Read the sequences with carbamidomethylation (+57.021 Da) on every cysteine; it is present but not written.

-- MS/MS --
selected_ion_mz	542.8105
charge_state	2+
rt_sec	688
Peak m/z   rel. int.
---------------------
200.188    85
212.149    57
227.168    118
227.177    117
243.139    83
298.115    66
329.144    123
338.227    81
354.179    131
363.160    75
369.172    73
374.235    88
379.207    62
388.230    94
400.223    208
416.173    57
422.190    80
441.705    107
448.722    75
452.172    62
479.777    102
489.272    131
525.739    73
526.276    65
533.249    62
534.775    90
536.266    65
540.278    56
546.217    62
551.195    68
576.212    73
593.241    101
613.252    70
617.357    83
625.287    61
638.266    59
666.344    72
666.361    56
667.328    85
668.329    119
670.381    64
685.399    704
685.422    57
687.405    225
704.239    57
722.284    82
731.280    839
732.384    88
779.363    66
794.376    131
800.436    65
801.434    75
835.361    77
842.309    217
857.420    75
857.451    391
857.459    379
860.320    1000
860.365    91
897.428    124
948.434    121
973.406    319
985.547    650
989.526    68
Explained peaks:
y5: 489.27
y7 +PV: 685.40
y8 +D: 800.44
y9 +G: 857.45
y10 +K: 985.55
b4: 400.22
Peptide: VKGDPVAAATR
Estimated probability: 0.99
Precursor mass error: +2.6 ppm; Explained intensity: 23%; From protein: Tryptophan synthase alpha chain (trpA, Q57AF2); Protein's organism: Brucella abortus; Order taken from the database: P5-V6, A7-R11

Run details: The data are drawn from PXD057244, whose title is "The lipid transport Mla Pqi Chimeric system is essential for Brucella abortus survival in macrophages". organism=Brucella abortus. The study characterises Mpc, a lipid transport complex with homology to the Mla and Pqi systems, in Brucella abortus, looking at its roles in envelope stress tolerance, macrophage survival and outer membrane vesicle lipid composition. This proteomics dataset is a Strep-tag pull-down of MpcA from a strain carrying chromosomal MpcA-StrepTag, used to identify its interaction partners. Sample details: material: cell lysate; extract: Strep-tag affinity pull-down of MpcA (MagStrep XT beads). Enzymatic digestion was performed using trypsin. MS/MS acquired on timsTOF Pro.